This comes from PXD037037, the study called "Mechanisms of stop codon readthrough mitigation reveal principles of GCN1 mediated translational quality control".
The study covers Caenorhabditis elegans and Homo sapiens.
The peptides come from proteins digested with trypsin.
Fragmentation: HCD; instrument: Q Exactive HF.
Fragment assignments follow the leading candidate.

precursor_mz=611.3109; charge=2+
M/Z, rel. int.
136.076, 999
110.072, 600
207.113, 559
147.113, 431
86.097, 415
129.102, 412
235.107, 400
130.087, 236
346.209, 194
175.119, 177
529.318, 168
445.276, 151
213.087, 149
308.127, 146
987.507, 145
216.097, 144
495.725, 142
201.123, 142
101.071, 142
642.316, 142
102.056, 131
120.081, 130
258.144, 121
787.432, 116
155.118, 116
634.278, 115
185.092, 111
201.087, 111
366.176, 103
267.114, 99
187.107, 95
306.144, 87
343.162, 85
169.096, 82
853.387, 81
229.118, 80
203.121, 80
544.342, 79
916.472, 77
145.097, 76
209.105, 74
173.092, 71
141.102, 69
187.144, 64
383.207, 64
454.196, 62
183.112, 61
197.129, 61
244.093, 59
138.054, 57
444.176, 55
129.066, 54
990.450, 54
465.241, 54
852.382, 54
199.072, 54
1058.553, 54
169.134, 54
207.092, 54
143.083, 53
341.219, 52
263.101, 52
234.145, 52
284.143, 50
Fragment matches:
- 147.113: y_1
- 346.209: y_3
- 445.276: y_4
- 544.342: y_5
- 787.432: y_7
- 916.472: y_8
- 987.507: y_9
- 1058.553: y_10
- 235.107: b_2
- 306.144: b_3
- 129.102: y_1-H2O
- 130.087: y_1-NH3
- 258.144: y_2-NH3
- 207.113: a_2
- 343.162: NEV internal
- 101.071: Q immonium
- 102.056: E immonium
- 136.076: Y immonium
Top candidate: YAAENEVVAQK
Probability: 99%
Molecular formula: C53H84N14O19
Bonds covered: 8 of 10
Source protein: Uncharacterized protein F54F2.9 (F54F2.9, P34454)
Protein's organism: Caenorhabditis elegans
Order not shown by the fragments: N5-E6, A9-Q10